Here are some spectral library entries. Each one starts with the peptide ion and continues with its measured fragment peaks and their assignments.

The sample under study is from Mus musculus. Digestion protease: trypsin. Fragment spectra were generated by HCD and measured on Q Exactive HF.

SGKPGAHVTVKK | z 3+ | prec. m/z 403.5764
110.072 (17) (immonium H) | 117.066 (1) (a2) | 129.066 (2) | 129.103 (100) (y1-H2O) | 130.087 (15) (y1-NH3) | 141.102 (1) | 145.061 (2) (b2) | 147.113 (14) (y1) |
155.082 (4) | 158.093 (1) | 169.097 (2) | 171.077 (2) | 173.129 (3) | 175.119 (6) | 182.045 (4) | 186.124 (13) |
199.072 (2) | 201.124 (1) | 209.104 (2) | 209.140 (2) | 226.119 (4) (internal PGA) | 226.130 (2) | 227.103 (2) | 228.171 (3) |
237.135 (3) | 240.098 (3) | 243.146 (2) | 257.198 (3) (y2-H2O) | 263.070 (1) | 266.125 (2) (internal GAH) | 267.098 (1) | 273.156 (1) (b3) |
275.208 (7) (y2) | 288.203 (2) | 295.656 (2) | 304.170 (3) | 318.167 (3) (b7^2) | 335.183 (5) | 363.178 (8) (internal PGAH) | 365.193 (2) (internal GAHV) |
374.277 (1) (y3) | 383.216 (2) | 386.204 (12) | 409.220 (2) (b5-H2O) | 434.252 (4) | 451.253 (1) | 462.246 (8) (internal PGAHV) | 468.786 (5) (y9^2) |
473.284 (3) | 475.324 (6) (y4) | 479.249 (3) | 491.273 (1) | 498.268 (3) (b6) | 544.321 (7) | 545.285 (5) | 547.301 (2) |
563.295 (4) (internal PGAHVT) | 574.393 (5) (y5) | 635.327 (4) (b7) | 644.352 (4) | 662.363 (4) | 790.458 (3) | 808.468 (3) | 839.512 (2) (y8)
Certainty: secure